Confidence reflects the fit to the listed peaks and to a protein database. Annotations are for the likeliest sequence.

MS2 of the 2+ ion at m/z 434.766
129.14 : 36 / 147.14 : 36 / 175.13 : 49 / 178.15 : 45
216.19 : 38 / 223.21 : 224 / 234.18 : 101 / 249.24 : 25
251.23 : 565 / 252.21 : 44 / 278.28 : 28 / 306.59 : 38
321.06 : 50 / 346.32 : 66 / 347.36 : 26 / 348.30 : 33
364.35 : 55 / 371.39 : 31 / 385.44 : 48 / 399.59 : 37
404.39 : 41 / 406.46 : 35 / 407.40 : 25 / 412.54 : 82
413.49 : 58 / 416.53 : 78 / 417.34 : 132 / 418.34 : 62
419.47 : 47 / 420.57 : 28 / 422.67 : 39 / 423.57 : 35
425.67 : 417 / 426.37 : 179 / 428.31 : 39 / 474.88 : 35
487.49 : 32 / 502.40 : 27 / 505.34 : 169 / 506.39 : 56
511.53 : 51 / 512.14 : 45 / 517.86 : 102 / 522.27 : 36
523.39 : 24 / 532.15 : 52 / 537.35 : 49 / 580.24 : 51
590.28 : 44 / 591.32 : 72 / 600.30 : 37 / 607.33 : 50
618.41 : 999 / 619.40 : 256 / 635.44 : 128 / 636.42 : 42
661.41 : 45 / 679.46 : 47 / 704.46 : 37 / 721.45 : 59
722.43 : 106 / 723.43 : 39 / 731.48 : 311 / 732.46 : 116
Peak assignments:
* 147.14 = y1
* 234.18 = y2
* 505.34 = y5
* 618.41 = y6
* 731.48 = y7
* 251.23 = b2
* 364.35 = b3
* 522.27 = b5
* 635.44 = b6
* 722.43 = b7
* 129.14 = y1-H2O
* 216.19 = y2-H2O
* 346.32 = b3-H2O
* 704.46 = b7-H2O
* 223.21 = a2
* 425.67 = parent-H2O 2+
* 506.39 = y5 isotope
* 619.40 = y6 isotope
* 636.42 = b6 isotope
* 723.43 = b7 isotope
* 732.46 = y7 isotope
Suggested sequence: HLITGISK
Probability: 0.99
Modifications: none
Molecular formula: C39H69N11O11
Theoretical neutral mass: 867.5178 Da
Bond coverage: 6 of 7
Observed mass: 867.517 Da
Order not shown by the fragments: T4-G5

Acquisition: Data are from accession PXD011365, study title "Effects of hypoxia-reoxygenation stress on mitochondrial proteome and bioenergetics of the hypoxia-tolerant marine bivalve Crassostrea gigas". Sample organism: Magallana gigas. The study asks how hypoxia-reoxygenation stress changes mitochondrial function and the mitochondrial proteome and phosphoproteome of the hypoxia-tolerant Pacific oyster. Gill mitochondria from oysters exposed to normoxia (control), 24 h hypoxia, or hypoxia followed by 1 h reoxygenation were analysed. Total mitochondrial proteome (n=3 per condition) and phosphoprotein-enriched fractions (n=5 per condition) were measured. Sample conditions: material: gill mitochondria; extract: phosphoprotein-enriched mitochondrial proteins. Proteins were proteolysed with trypsin. Fragment tolerance: 0.5 m/z.